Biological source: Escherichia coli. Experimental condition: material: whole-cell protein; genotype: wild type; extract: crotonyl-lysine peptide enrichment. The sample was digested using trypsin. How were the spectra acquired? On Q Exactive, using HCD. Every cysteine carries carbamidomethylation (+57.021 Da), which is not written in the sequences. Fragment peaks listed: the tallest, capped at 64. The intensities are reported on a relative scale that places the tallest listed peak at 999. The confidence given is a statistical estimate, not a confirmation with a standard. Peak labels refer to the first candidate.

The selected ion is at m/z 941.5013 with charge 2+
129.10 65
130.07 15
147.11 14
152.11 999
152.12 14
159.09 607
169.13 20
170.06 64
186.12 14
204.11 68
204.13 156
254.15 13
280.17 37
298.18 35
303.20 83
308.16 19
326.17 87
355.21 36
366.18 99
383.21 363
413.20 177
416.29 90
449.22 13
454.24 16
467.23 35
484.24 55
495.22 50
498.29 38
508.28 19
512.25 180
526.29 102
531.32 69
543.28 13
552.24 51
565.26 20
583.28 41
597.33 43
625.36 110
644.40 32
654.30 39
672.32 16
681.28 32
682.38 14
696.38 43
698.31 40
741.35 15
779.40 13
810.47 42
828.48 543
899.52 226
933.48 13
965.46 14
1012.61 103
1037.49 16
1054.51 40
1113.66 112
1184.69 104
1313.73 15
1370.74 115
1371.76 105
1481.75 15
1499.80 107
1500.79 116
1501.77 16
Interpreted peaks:
m/z 129.10: y1-H2O
m/z 147.11: y1
m/z 159.09: imm(W)
m/z 186.12: y2-H2O
m/z 204.13: y2
m/z 280.17: int PSL-H2O
m/z 298.18: int PSL
m/z 303.20: y3
m/z 308.16: int K(cr)E-H2O
m/z 326.17: int K(cr)E
m/z 355.21: a2
m/z 366.18: b2-NH3
m/z 383.21: b2
m/z 413.20: int PSLD
m/z 416.29: y4
m/z 495.22: b3-NH3
m/z 498.29: y10-NH3++
m/z 512.25: b3
m/z 526.29: int PSLDL
m/z 531.32: y5
m/z 552.24: b4-NH3
m/z 625.36: int PSLDLV
m/z 644.40: y6
m/z 681.28: b5-NH3
m/z 698.31: b5
m/z 810.47: y8-H2O
m/z 828.48: y8
m/z 899.52: y9
m/z 1012.61: y10
m/z 1037.49: b9-NH3
m/z 1054.51: b9
m/z 1113.66: y11
m/z 1184.69: y12
m/z 1313.73: y13
m/z 1370.74: y14
m/z 1499.80: y15
m/z 1500.79: y15 M+1
Call: WK(cr)EGEATLAPSLDLVGK
Assignment confidence: 99%
Close rivals: n/a
PTMs: crotonylation on K2
Monoisotopic mass: 1880.9884 Da
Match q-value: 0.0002
From protein: Alkyl hydroperoxide reductase C (ahpC, P0AE10)
Residues: 170-186
Species: Escherichia coli
Stretches of unproven order: W1-K2, P10-S11